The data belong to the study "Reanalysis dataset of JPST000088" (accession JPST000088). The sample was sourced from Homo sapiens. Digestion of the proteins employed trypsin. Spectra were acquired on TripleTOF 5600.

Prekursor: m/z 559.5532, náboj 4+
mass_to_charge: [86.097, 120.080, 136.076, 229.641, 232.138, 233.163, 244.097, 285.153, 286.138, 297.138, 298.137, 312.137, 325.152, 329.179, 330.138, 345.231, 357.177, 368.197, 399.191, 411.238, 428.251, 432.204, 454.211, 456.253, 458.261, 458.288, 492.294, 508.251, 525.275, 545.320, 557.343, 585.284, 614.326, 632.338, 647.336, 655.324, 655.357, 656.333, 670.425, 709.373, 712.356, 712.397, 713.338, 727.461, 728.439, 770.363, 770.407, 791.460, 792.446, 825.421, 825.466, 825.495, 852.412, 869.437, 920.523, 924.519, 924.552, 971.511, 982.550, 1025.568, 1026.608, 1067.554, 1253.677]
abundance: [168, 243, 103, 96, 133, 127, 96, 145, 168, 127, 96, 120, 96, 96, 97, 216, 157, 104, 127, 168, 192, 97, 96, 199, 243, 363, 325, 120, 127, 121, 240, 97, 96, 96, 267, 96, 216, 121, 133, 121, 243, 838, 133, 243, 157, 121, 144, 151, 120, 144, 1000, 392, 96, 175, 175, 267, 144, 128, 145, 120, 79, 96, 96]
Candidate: LGDAVEQGVINNTVLGYFIGR (prob. 0.99)
Mods: none
Calculated mass: 2234.1695 Da
Precursor error: +6.3 ppm
Matched intensity: 40%
Cleavages seen: 15 of 20
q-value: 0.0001
From protein: Glycine--tRNA ligase (GARS1, P41250)
Order taken from the database: L1-D3, L15-G16, G20-R21
Interpreted peaks:
y2: 232.14
y3: 345.23
y4: 492.29
y5: 655.36
y7: 825.47
y8: 924.52
y9: 1025.57
y11: 1253.68
b3: 286.14
b4: 357.18
b5: 456.25
b6: 585.28
b7: 713.34
b8: 770.36
b9: 869.44
b9-NH3: 852.41
a4: 329.18
a5: 428.25
int(QGV): 285.15
imm(L/I): 86.10
imm(F): 120.08
imm(Y): 136.08